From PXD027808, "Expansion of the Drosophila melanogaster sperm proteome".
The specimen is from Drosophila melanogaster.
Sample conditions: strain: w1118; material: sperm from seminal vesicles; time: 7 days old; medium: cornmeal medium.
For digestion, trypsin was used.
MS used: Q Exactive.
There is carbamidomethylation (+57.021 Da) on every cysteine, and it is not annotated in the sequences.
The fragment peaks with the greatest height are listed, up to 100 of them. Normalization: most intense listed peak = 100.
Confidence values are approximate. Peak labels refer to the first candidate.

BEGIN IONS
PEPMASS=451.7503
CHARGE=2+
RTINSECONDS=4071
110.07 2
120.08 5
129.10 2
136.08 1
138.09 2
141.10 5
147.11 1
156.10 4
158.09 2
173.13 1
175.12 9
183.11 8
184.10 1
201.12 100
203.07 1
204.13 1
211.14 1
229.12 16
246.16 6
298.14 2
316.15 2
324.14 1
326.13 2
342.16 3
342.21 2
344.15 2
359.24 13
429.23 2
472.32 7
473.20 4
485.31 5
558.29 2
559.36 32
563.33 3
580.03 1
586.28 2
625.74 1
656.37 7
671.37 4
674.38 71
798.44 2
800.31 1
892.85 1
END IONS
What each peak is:
- y1 +R, 175.12
- y2 +A, 246.16
- y3 +L, 359.24
- y4 +L, 472.32
- y5 +S, 559.36
- y6 +D, 674.38
- b2 +DL, 229.12
- b3 +D, 344.15
- y1-NH3, 158.09
- y3-NH3, 342.21
- y6-H2O, 656.37
- b3-H2O, 326.13
- a2, 201.12
- a3, 316.15
- internal DS, 203.07
- internal LDSL, 429.23
Putative IDs:
1. DLDSLLAR, near certain
Calculated mass: 901.4869 Da; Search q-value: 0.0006; Precursor neutral mass: 901.486 Da; Residues whose order the peaks leave open: D1-L2
Apparently also in the isolation window: HGFMLVGEPLAGK/3 at m/z 452.58, with y1 147.11, y2 204.13, b3 342.16, b4 473.20, y5 485.31, b5 586.28, y7 671.37